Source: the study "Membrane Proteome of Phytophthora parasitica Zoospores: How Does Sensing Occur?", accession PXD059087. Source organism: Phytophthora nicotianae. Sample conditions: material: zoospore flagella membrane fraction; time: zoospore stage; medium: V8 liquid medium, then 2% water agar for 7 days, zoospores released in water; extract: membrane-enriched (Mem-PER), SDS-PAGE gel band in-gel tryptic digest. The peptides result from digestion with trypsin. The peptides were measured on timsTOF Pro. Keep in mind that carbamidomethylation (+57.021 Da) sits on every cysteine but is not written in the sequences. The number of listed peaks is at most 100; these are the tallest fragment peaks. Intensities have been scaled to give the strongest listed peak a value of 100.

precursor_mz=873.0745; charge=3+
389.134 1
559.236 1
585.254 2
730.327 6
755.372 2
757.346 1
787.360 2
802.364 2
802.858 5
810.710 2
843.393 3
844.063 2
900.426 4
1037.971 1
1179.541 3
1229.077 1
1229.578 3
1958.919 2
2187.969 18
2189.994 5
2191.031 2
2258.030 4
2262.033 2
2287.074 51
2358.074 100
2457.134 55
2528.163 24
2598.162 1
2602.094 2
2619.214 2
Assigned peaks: 802.364 b15++, 900.426 b17++, 2187.969 b21+, 2358.074 b23+, 1179.541 b23++, 2457.134 b24+, 1229.077 b24++, 2528.163 b25+, 389.134 internal SADD, 585.254 internal PVSADD, 1229.578 b24++ 13C
Shortlist:
1. TESQHADAQAQHAEVPVSADDVAVAA: tentative
Precursor neutral mass: 2616.202 Da